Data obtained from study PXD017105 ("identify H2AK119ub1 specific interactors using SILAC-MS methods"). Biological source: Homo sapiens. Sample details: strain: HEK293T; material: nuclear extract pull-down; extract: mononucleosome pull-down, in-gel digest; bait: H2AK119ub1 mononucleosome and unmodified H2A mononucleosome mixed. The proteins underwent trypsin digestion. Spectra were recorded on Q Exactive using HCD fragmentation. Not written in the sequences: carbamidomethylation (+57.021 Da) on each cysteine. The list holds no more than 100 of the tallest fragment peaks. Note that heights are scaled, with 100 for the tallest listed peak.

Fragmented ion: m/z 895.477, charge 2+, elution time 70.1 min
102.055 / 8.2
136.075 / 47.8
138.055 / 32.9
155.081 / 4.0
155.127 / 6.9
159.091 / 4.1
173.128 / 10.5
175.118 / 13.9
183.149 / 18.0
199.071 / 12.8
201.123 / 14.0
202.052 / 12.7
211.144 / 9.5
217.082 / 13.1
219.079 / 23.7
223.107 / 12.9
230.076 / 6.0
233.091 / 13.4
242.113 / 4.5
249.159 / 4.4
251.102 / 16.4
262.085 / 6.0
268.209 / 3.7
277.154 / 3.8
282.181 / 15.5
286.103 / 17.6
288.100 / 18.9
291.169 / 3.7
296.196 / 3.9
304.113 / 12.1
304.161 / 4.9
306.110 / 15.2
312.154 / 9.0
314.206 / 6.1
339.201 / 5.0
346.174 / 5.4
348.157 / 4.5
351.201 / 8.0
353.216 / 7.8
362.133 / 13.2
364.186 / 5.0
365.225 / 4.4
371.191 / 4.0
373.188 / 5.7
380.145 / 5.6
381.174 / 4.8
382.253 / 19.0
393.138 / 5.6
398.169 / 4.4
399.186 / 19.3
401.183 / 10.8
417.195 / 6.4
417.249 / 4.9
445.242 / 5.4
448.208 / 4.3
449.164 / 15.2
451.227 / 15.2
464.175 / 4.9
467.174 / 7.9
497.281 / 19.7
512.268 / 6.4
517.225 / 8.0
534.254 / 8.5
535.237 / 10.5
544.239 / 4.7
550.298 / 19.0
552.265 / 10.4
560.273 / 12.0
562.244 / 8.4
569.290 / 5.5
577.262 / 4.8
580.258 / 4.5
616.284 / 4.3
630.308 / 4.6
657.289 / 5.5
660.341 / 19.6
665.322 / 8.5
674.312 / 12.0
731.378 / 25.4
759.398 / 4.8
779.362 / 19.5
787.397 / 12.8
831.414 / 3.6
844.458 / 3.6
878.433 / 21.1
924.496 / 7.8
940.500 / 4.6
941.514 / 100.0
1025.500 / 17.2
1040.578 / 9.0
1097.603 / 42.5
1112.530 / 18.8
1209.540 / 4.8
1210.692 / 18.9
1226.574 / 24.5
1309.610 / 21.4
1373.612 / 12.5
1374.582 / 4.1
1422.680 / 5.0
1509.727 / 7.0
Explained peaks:
155.127: y1 +K(+8.01)
268.209: y2 +I
382.253: y3 +N
497.281: y4 +D
660.341: y5 +Y
731.378: y6 +A
844.458: y7 +I
941.514: y8 +P
1040.578: y9 +V
1097.603: y10 +G
1210.692: y11 +L
251.102: b2 +YS
380.145: b3 +E
467.174: b4 +S
580.258: b5 +L
365.225: y3-NH3
924.496: y8-NH3
233.091: b2-H2O
362.133: b3-H2O
449.164: b4-H2O
562.244: b5-H2O
831.414: b8-H2O
223.107: a2
552.265: a5
282.181: int PIA
286.103: int SES-H2O
296.196: int SLL-H2O
304.113: int SES
314.206: int SLL
393.138: int YDN
417.195: int SESL
445.242: int PIAY
464.175: int AYDN
560.273: int PIAYD
674.312: int PIAYDN
102.055: Imm-E
136.075: Imm-Y
Best hit: YSESLLGVPIAYDNIK(+8.01) - very high, 99%
Theoretical neutral mass: 1788.9389 Da
Matched intensity: 47%
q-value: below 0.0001
From protein: DNA-directed RNA polymerase I subunit RPA43 (POLR1F, Q3B726)
Residues: 82-97
Observed mass: 1788.939 Da
Stretches of unproven order: Y1-S2